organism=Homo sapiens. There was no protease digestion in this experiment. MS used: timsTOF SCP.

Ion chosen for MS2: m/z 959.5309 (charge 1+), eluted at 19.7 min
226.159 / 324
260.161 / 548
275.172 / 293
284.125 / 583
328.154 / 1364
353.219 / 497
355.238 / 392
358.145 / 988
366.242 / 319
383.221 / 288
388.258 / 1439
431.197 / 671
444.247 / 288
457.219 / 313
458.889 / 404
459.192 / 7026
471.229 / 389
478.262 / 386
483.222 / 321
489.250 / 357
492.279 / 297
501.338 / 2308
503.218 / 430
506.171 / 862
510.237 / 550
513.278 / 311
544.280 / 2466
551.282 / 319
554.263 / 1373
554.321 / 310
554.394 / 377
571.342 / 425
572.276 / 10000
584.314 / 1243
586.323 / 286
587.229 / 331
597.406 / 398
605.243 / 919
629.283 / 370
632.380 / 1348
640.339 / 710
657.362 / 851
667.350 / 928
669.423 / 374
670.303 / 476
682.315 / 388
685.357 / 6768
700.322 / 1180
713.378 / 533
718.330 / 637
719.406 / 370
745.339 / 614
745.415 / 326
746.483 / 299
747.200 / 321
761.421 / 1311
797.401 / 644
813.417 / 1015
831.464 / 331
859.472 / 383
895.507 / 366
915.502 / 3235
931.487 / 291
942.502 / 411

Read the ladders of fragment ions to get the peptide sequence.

At charge 1+, a precursor m/z of 959.5309 gives a neutral mass of 958.524 Da.

With water plus a proton (19.018) as the starting point, the y ladder from the C-terminus reads:
y2 275.172: +256.154 = a gap that could be K + Q
y3 388.258: +113.086 = L/I
y4 501.338: +113.080 = L/I
y5 632.380: +131.042 = M
y6 761.421: +129.041 = E
Spacing between the final y ion and MH+: 198.11 = a gap that could be P + T

b series (read from the N-terminus; start 1.007, a proton):
b(n) 328.154: +327.147 = an unresolved gap
b(n) 459.192: +131.038 = M
b(n) 572.276: +113.084 = L/I
b(n) 685.357: +113.081 = L/I
b(n) 813.417: +128.060 = Q
Last b ion to whole peptide (MH+, less water): 128.10 = K

Result: <198.11>EMLLQK, incomplete where a mass is shown. Each L may be isoleucine.

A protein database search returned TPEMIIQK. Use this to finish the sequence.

Gap 198.11 -> TP (198.100)
Whole peptide: calculated 958.516 Da, measured 958.524.

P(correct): 99%
Explained peaks: 275.17 y(2), 328.15 b(3), 355.24 internal IIQ, 358.15 internal PEM, 388.26 y(3), 431.20 a(4), 459.19 b(4), 471.23 internal PEMI, 501.34 y(4), 544.28 a(5), 554.26 b(5)-H2O, 572.28 b(5), 584.31 internal PEMII, 632.38 y(5), 657.36 a(6), 667.35 b(6)-H2O, 685.36 b(6), 761.42 y(6), 813.42 b(7), 942.50 prec-NH3